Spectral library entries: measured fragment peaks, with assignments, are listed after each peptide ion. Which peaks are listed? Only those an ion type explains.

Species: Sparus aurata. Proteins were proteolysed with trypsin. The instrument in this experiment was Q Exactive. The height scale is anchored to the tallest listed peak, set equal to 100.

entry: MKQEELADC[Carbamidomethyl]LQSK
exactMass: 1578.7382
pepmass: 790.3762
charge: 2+
idx,Product m/z,Intensity,assignment
1,129.102,100,y1-18
2,130.086,11,y1-17
3,147.112,24,y1
4,234.144,24,y2
5,260.142,22,b2
6,345.177,7,y3-17
7,362.201,12,y3
8,387.150,6,int QEE
9,388.199,18,b3
10,517.242,4,b4
11,635.315,11,y5
12,646.284,5,b5
13,651.802,5,y11-18^2
14,652.304,6,y11-18^2+i
15,724.857,8,y12^2
16,750.341,13,y6
17,821.378,15,y7
18,934.465,18,y8
19,1045.490,4,y9-18
20,1063.502,18,y9
21,1192.546,21,y10
22,1303.575,13,y11-17
23,1320.593,15,y11
Estimated probability: 99%

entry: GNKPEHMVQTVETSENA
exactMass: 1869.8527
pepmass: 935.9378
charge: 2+
idx,Product m/z,Intensity,assignment
1,187.071,25,y2-17
2,204.097,98,y2
3,315.128,22,y3-18
4,331.122,22,int SEN
5,333.139,31,y3
6,420.171,23,y4
7,511.246,24,b9^2
8,552.764,39,b10-18^2
9,561.771,37,b10^2
10,594.267,35,int PEHMV
11,611.302,23,b11^2
12,717.346,43,b13-18^2
13,722.329,20,int PEHMVQ
14,726.349,33,b13^2
15,794.357,31,b7
16,893.423,38,b8
17,927.423,45,precursor-17^2
18,1021.485,50,b9
19,1104.523,39,b10-18
20,1203.591,33,b11-18
21,1221.602,59,b11
22,1350.638,100,b12
23,1451.688,25,b13
24,1667.756,28,b15
Estimated probability: 99%

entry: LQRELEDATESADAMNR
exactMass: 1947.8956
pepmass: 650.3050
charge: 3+
idx,Product m/z,Intensity,assignment
1,159.076,13,int SA
2,175.118,26,y1
3,187.071,8,int DA
4,203.101,10,int TE-28
5,213.085,10,int TE-18
6,215.138,24,int EL-28
7,231.096,9,int TE
8,242.148,13,b2
9,243.133,38,int EL
10,245.076,6,int ED
11,272.134,10,y2-17
12,289.160,8,y2
13,398.249,6,b3
14,420.200,20,y3
15,442.725,14,b7^2
16,491.237,67,y4
17,519.761,11,b9-18^2
18,527.291,9,b4
19,528.767,9,b9^2
20,584.279,7,b10-18^2
21,606.263,66,y5
22,627.799,7,b11-18^2
23,640.374,13,b5
24,677.299,49,y6
25,746.321,6,y7-18
26,764.331,100,y7
27,769.416,25,b6
28,875.366,12,y8-18
29,884.442,63,b7
30,893.373,45,y8
31,955.479,41,b8
32,994.420,16,y9
33,1038.515,18,b9-18
34,1056.524,16,b9
35,1185.569,10,b10
Estimated probability: 99%